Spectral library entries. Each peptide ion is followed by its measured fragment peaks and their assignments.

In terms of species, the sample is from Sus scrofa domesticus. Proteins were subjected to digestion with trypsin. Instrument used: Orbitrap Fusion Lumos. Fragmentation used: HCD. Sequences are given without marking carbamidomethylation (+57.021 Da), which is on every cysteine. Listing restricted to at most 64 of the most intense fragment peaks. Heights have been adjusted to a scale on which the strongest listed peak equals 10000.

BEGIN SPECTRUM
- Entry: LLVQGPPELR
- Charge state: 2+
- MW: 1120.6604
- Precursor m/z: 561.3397
110.072|582
117.103|347
120.081|1203
129.103|1829
136.076|1071
143.118|468
147.114|371
169.134|264
171.150|1156
175.120|1099 y1
183.150|461
185.165|375
197.128|299
199.145|303
199.181|3408 a2
215.140|294 int. EL-CO
217.084|371
224.104|285
227.116|302
227.176|6646 b2
228.135|2299 int. VQ
240.098|320
243.135|326 int. EL
244.094|289
285.157|312 int. VQG
288.204|1051 y2
306.181|421 y5++
326.245|527 b3
389.715|525 y7-H2O++
398.722|403 y7++
448.255|1019 y8++
448.746|365
455.733|444
456.754|342
486.712|365
497.721|410
501.021|1044
516.043|2920
580.591|493
587.612|475
605.808|372
611.353|3770 y5
668.375|10000 y6
779.406|1354 y7-NH3
796.434|6758 y7
895.501|4507 y8
END SPECTRUM
Estimated probability: 99%